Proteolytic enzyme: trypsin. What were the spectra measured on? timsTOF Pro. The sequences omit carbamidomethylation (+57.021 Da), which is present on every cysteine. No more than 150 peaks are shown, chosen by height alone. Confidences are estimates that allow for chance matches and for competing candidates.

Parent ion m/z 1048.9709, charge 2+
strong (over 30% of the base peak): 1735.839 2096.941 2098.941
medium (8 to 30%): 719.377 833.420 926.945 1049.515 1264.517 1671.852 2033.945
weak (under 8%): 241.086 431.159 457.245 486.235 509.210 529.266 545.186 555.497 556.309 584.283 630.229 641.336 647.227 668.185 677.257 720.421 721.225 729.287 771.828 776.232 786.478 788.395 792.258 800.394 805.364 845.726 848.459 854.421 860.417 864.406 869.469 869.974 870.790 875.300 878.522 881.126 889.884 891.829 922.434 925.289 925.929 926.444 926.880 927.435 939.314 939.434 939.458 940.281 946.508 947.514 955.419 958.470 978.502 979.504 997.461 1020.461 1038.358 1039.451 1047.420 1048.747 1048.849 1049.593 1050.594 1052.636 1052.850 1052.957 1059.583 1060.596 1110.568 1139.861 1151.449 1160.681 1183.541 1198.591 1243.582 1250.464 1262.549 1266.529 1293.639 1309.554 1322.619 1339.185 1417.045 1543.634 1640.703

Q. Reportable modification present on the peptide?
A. Yes. Modification list: oxidation on M6 and oxidation on M8.

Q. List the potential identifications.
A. DMDPDM(+15.99)AM(+15.99)VLINYVYFK
Est. probability: 99%

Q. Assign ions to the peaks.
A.
int PDM(+15.99)A	431.159
y3	457.245
y4	556.309
y5	719.377
b6	721.225
b7	792.258
y6	833.420
y15²⁺	925.929
y7	946.508
y7 M+1	947.514
b9	1038.358
y8	1059.583
b10	1151.449
b11	1264.517
b14	1640.703
y14-CH4SO	1671.852
y14	1735.839
precursor	2096.941

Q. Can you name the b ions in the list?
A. b6, b7, b9, b10, b11 and b14.

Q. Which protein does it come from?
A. Serpin domain-containing protein (A0A8C9YKK6, Sander lucioperca), residues 187 to 203.